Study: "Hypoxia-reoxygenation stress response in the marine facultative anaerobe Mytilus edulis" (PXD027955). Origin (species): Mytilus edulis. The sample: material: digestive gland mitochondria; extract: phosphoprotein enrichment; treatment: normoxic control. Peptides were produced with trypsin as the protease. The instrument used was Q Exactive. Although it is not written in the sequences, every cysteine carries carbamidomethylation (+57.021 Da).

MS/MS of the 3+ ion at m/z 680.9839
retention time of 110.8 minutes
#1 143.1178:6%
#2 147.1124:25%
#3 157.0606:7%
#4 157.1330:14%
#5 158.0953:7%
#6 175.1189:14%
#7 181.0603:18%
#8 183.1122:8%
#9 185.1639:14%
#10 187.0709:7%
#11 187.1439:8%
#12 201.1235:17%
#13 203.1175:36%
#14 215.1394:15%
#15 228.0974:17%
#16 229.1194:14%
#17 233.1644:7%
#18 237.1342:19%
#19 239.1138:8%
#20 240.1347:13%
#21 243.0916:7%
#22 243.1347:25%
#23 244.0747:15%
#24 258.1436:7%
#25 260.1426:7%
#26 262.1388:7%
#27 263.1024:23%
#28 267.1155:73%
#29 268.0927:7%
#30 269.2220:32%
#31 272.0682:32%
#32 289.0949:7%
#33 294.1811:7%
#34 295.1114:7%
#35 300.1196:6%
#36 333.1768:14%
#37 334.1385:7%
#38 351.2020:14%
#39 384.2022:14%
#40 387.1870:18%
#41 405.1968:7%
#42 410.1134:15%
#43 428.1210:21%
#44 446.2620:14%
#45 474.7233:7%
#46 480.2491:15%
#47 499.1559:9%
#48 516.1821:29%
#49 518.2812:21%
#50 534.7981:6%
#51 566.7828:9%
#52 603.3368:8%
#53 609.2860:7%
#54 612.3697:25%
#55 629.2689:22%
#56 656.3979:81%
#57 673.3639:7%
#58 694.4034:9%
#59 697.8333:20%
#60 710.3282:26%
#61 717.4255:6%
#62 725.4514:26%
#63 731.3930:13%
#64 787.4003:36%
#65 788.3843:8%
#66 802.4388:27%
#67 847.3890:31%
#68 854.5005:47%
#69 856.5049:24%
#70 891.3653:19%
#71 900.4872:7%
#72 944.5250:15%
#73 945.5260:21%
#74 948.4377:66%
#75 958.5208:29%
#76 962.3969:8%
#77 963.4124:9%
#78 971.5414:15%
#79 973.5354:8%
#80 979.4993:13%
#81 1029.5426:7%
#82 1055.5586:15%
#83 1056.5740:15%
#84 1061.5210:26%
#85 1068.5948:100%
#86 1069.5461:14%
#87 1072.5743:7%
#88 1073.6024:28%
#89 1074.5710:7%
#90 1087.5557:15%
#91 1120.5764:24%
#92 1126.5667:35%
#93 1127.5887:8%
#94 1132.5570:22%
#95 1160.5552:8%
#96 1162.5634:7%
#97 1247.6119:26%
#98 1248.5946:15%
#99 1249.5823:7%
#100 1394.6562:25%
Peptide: QCSSAIFDALTHTEEGFK [99%]
Formula: C88H133N23O31S; Share of listed intensity explained: 24%; Protein match: PrlC (MEDL_1095, A0A8S3PS05); Organism: Mytilus edulis
Explained peaks: y1 147.11; y2 294.18; y3 351.20; y4 480.25; y5 609.29; y6 710.33; y7 847.39; y8 948.44; y8²⁺ 474.72; y9 1061.52; y10 1132.56; y10²⁺ 566.78; y12 1394.66; y12²⁺ 697.83; b2 289.09; b2-NH3 272.07; b5-H2O 516.18; b6-H2O 629.27; b8-H2O 891.37; b9-H2O 962.40; int FDA 334.14